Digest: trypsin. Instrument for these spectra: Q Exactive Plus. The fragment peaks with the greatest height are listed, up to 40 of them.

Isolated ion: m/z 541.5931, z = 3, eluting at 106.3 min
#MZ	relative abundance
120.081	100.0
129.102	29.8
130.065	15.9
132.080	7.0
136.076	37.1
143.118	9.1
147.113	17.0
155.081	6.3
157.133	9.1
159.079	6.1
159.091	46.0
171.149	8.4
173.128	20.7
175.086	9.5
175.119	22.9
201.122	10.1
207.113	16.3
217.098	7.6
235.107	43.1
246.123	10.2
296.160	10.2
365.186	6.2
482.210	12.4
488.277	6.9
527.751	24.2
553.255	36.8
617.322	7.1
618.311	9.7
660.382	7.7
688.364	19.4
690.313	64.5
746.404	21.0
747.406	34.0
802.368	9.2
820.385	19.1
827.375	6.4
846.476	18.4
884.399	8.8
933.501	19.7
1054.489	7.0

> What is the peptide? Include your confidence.
[Gln->pyro-Glu]-QALSWGLGHHAFC[Carbamidomethyl]R
Match probability: 99%
Not ruled out: none

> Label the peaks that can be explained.
175.119 (y(1)); 482.210 (y(3)); 553.255 (y(4)); 690.313 (y(5)); 827.375 (y(6)); 884.399 (y(7)); 1054.489 (y(9)); 527.751 (y(9) 2+); 296.160 (b(3)); 365.186 (b(4)-H2O); 155.081 (a(2)); 173.128 (LS-CO internal); 201.122 (LS internal); 120.081 (Imm-F); 159.091 (Imm-W)